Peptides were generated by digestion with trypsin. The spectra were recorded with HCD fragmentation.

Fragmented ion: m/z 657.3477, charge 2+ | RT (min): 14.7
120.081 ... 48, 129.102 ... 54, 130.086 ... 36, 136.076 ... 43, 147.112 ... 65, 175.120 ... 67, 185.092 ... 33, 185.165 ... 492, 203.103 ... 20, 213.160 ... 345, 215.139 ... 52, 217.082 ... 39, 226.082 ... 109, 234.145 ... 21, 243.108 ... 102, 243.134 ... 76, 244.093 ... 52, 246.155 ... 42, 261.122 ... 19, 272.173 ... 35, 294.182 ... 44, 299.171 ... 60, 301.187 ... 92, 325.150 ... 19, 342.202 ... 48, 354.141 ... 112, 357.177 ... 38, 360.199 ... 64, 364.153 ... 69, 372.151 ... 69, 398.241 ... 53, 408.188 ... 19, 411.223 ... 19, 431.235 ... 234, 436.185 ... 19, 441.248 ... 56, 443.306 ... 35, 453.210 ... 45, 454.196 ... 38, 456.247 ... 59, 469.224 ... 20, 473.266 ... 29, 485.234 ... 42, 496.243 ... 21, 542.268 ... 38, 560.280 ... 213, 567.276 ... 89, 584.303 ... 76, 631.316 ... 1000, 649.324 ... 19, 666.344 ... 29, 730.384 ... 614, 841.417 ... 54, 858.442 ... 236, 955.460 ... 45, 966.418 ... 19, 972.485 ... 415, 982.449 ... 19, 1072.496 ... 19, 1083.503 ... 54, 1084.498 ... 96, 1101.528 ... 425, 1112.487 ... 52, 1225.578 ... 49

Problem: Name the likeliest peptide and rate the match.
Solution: VLENQVAEANAR 0.99

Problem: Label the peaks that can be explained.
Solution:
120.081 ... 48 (?), 129.102 ... 54 (?), 130.086 ... 36 (?), 136.076 ... 43 (?), 147.112 ... 65 (?), 175.120 ... 67 (y1), 185.092 ... 33 (?), 185.165 ... 492 (a2), 203.103 ... 20 (?), 213.160 ... 345 (b2), 215.139 ... 52 (internal LE-CO), 217.082 ... 39 (?), 226.082 ... 109 (internal EN-H2O), 234.145 ... 21 (?), 243.108 ... 102 (internal NQ), 243.134 ... 76 (internal LE), 244.093 ... 52 (internal EN), 246.155 ... 42 (y2), 261.122 ... 19 (?), 272.173 ... 35 (?), 294.182 ... 44 (?), 299.171 ... 60 (internal QVA), 301.187 ... 92 (?), 325.150 ... 19 (?), 342.202 ... 48 (b3), 354.141 ... 112 (internal ENQ-H2O), 357.177 ... 38 (internal LEN), 360.199 ... 64 (y3), 364.153 ... 69 (?), 372.151 ... 69 (internal ENQ), 398.241 ... 53 (?), 408.188 ... 19 (?), 411.223 ... 19 (?), 431.235 ... 234 (y4), 436.185 ... 19 (?), 441.248 ... 56 (?), 443.306 ... 35 (?), 453.210 ... 45 (?), 454.196 ... 38 (?), 456.247 ... 59 (b4), 469.224 ... 20 (?), 473.266 ... 29 (?), 485.234 ... 42 (internal LENQ), 496.243 ... 21 (?), 542.268 ... 38 (y5-H2O), 560.280 ... 213 (y5), 567.276 ... 89 (b5-NH3), 584.303 ... 76 (b5), 631.316 ... 1000 (y6), 649.324 ... 19 (?), 666.344 ... 29 (b6-NH3), 730.384 ... 614 (y7), 841.417 ... 54 (y8-NH3), 858.442 ... 236 (y8), 955.460 ... 45 (y9-NH3), 966.418 ... 19 (?), 972.485 ... 415 (y9), 982.449 ... 19 (?), 1072.496 ... 19 (?), 1083.503 ... 54 (?), 1084.498 ... 96 (y10-NH3), 1101.528 ... 425 (y10), 1112.487 ... 52 (?), 1225.578 ... 49 (?)